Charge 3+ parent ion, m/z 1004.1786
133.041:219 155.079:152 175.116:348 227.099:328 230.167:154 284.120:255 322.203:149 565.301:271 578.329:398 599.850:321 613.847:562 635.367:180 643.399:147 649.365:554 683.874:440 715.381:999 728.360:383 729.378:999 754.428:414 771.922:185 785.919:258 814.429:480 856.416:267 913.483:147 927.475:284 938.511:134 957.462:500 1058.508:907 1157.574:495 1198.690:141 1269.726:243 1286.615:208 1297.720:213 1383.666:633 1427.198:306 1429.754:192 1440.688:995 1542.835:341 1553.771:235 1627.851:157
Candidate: (tmt)-GLSRQPSLSAAC(cam)LGPEVTTQYGGLYR
Confidence in the match: 0.99
Other possibilities: none
PTMs: a TMT 6/10/11-plex tag on the N-terminus and carbamidomethylation on C12
Mass error: -13.5 ppm
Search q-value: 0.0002
Organism: Mus musculus
Neutral mass: 3009.514 Da
Residues the ladder does not order: G1-R4, Q5-S9, G22-Y25
Annotation: 175.116 [y1] | 565.301 [y5] | 728.360 [y6] | 856.416 [y7] | 957.462 [y8] | 1058.508 [y9] | 1157.574 [y10] | 1286.615 [y11] | 1383.666 [y12] | 1440.688 [y13] | 1553.771 [y14] | 643.399 [b4] | 322.203 [b4++] | 578.329 [b9++] | 613.847 [b10++] | 1297.720 [b11] | 649.365 [b11++] | 729.378 [b12++] | 785.919 [b13++] | 1627.851 [b14] | 814.429 [b14++] | 927.475 [b16++] | 754.428 [b5-NH3] | 938.511 [b7-NH3] | 1269.726 [a11] | 155.079 [internal GP] | 227.099 [internal PE] | 284.120 [internal GPE] | 133.041 [imm(C(cam))] | 230.167 [tag ion]

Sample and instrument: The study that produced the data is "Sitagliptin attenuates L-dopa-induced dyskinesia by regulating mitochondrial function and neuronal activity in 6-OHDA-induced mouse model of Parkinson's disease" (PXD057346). Organism of origin: Mus musculus. Experimental condition: run type: fraction series; material: striatum; mixed conditions: vehicle + L-dopa and sitagliptin + L-dopa; fraction: fraction 11. enzyme=trypsin. Fragmentation was carried out by HCD, with Orbitrap Exploris 240 as the instrument.